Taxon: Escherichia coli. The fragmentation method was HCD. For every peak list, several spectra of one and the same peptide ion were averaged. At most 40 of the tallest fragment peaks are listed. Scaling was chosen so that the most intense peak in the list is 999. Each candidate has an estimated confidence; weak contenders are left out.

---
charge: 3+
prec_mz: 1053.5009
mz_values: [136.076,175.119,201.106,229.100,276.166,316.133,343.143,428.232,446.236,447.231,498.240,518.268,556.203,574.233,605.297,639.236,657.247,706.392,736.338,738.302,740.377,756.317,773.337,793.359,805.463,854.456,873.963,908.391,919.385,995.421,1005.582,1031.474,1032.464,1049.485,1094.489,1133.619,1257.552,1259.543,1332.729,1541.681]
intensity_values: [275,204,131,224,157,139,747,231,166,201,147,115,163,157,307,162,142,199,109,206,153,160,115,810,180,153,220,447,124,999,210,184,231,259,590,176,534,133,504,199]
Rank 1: QSDNQTVYIPMNIIGNLYVSN[Deamidated]GMSAGNTR
ID confidence: 99%
Calculated mass: 3157.4808 Da; Intensity explained: 70%; Cleavages seen: 14 of 28; Residues whose order the peaks leave open: Q1-V7, Y8-I9, P10-I14, G15-L17, G26-N27
Peak labels:
- 136.076: Y immonium
- 175.119: y(1)+
- 201.106: internal PM-CO
- 229.100: internal PM
- 276.166: y(2)+
- 343.143: internal PMN
- 447.231: y(4)+
- 518.268: y(5)+
- 556.203: b(5)-NH3+
- 605.297: y(6)+
- 657.247: b(6)-NH3+
- 736.338: y(7)+
- 756.317: b(7)-NH3+
- 773.337: b(7)+
- 793.359: y(8)+
- 908.391: y(9)+
- 919.385: b(8)-NH3+
- 995.421: y(10)+
- 1031.474: b(9)-H2O+
- 1032.464: b(9)-NH3+
- 1049.485: b(9)+
- 1094.489: y(11)+
- 1257.552: y(12)+
- 1541.681: y(15)+